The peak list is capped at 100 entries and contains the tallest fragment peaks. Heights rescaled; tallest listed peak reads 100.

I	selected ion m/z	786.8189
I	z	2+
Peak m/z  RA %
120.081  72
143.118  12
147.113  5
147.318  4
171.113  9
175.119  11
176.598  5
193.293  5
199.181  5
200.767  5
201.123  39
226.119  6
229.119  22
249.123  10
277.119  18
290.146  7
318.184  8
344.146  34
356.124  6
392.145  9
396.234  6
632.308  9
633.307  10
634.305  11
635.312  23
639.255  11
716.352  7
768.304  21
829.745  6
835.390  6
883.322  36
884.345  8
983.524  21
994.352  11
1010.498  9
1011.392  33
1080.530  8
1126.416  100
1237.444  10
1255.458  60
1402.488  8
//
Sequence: GLFEDQDESMMDR
Probability correct: 0.99
Mods: none
Monoisotopic mass: 1571.6232 Da
Intensity explained: 62%
Bond coverage: 9 of 12
Precursor neutral mass: 1571.623 Da
Peak annotations: imm. F = 120.081, a2 = 143.118, b2 = 171.113, y1 = 175.119, int(FE-CO) = 249.123, int(FE) = 277.119, y2 = 290.146, b3 = 318.184, int(FED) = 392.145, y5 = 639.255, y6 = 768.304, y7 = 883.322, y8-NH3 = 994.352, y8 = 1011.392, y9 = 1126.416, y10-H2O = 1237.444, y10 = 1255.458

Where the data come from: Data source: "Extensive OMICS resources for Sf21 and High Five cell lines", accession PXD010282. The study covers Spodoptera frugiperda and Trichoplusia ni. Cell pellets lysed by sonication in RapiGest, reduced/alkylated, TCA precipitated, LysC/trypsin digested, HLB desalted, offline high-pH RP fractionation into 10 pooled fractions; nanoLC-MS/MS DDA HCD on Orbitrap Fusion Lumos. Experimental condition: strain: High Five; material: cells; extract: tryptic peptides, high pH reversed-phase prefractionated; method: MaxQuant Andromeda peak list, HCD FTMS. Digestion of the proteins employed trypsin. Charge deconvolution was applied to those fragments whose charge was readable.